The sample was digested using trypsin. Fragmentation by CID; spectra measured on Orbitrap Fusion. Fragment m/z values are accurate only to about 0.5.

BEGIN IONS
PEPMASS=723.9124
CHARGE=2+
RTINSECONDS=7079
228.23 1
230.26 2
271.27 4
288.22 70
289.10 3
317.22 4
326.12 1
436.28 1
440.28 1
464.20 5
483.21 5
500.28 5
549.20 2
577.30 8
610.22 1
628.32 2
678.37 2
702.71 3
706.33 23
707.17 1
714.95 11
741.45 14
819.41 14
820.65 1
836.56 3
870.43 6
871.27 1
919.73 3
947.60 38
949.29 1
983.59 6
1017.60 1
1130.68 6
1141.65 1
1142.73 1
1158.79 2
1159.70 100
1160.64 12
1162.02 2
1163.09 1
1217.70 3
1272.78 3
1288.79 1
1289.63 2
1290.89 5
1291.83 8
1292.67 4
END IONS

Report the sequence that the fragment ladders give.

For the precursor at m/z 723.9124 in charge state 2+, the neutral mass is 1445.810 Da.

y ladder, starting at 19.018 for water plus a proton, read from the C-terminus:
y2 288.22: +269.20 = perhaps L/I + R (order unknown)
y4 500.28: +212.06 = perhaps D + P, or L/I + V (order unknown)
y5 628.32: +128.04 = Q
y6 741.45: +113.13 = L/I
y7 870.43: +128.98 = E
y8 983.59: +113.16 = L/I
y9 1130.68: +147.09 = F
Going from the last y ion to the whole peptide (MH+): 316.14 = S with the terminal +229.16

b ions read from the N-terminal end; the starting point is a proton (1.007):
b1 317.22: +316.21 = S with the terminal +229.16
b2 464.20: +146.98 = F
b3 577.30: +113.10 = L/I
b4 706.33: +129.03 = E
b5 819.41: +113.08 = L/I
b6 947.60: +128.19 = Q
b8 1159.70: +212.10 = perhaps D + P, or L/I + V (order unknown)
b9 1272.78: +113.08 = L/I
Remainder from the last b ion to MH+ minus water: 156.03 = R

The steps fix [TMT6plex]-SFLELQ[212.10 Da]LR, where a mass stands for residues that they leave open. I and L are not distinguished.

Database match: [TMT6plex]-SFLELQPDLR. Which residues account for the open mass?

- PD: calculated 212.080, observed 212.10
Whole peptide: calculated 1445.808 Da, measured 1445.810.

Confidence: almost certain
Interpreted peaks: 288.22: y2, 500.28: y4, 628.32: y5, 741.45: y6, 870.43: y7, 983.59: y8, 1130.68: y9, 317.22: b1, 464.20: b2, 577.30: b3, 706.33: b4, 819.41: b5, 947.60: b6, 1159.70: b8, 1272.78: b9, 271.27: y2-NH3, 1141.65: b8-H2O, 436.28: a2, 714.95: parent-H2O++, 707.17: b4 M+1, 871.27: y7 M+1, 1160.64: b8 M+1